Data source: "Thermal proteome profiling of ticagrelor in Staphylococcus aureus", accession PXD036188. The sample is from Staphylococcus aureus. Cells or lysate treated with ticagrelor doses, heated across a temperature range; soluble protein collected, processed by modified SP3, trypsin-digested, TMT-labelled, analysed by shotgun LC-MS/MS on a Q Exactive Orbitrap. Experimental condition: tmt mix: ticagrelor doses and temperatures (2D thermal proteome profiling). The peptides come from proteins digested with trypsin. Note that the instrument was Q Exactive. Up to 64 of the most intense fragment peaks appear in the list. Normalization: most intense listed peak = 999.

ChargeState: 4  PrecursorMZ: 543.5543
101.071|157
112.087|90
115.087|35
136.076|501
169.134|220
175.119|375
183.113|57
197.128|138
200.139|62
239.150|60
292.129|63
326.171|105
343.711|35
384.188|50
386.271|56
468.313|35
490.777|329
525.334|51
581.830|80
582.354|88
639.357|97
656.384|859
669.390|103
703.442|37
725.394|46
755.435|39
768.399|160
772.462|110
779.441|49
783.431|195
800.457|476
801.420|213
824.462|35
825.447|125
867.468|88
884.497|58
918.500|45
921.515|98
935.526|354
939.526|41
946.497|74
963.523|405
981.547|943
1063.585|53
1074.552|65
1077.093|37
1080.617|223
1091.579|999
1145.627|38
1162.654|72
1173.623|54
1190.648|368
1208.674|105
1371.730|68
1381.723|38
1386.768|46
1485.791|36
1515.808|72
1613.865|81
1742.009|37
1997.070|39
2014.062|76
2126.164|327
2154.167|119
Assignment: [+229.1629]-RVGGSNYQVPVEVRPER, 0.99
Modified residues: a TMT 6/10/11-plex tag on the N-terminus
Molecular formula: C91[13C]4H156N29[15N]O28
Explained intensity: 79%
Annotated peaks: 175.119 -> y_1; 656.384 -> y_5; 884.497 -> y_7; 981.547 -> y_8; 1080.617 -> y_9; 1208.674 -> y_10; 1371.730 -> y_11; 1485.791 -> y_12; 386.271 -> b_1; 343.711 -> b_5++; 800.457 -> b_6; 963.523 -> b_7; 1091.579 -> b_8; 1190.648 -> b_9; 1386.768 -> b_11; 1515.808 -> b_12; 1997.070 -> b_16; 384.188 -> y_3-NH3; 639.357 -> y_5-NH3; 768.399 -> y_6-NH3; 867.468 -> y_7-NH3; 1063.585 -> y_9-NH3; 468.313 -> b_2-NH3; 525.334 -> b_3-NH3; 582.354 -> b_4-NH3; 669.390 -> b_5-NH3; 783.431 -> b_6-NH3; 946.497 -> b_7-NH3; 1074.552 -> b_8-NH3; 1173.623 -> b_9-NH3; 772.462 -> a_6; 935.526 -> a_7; 1162.654 -> a_9; 169.134 -> int VP-CO; 197.128 -> int VP; 292.129 -> int YQ; 326.171 -> int PVE; 101.071 -> Imm-Q; 112.087 -> Imm-R-NH3; 136.076 -> Imm-Y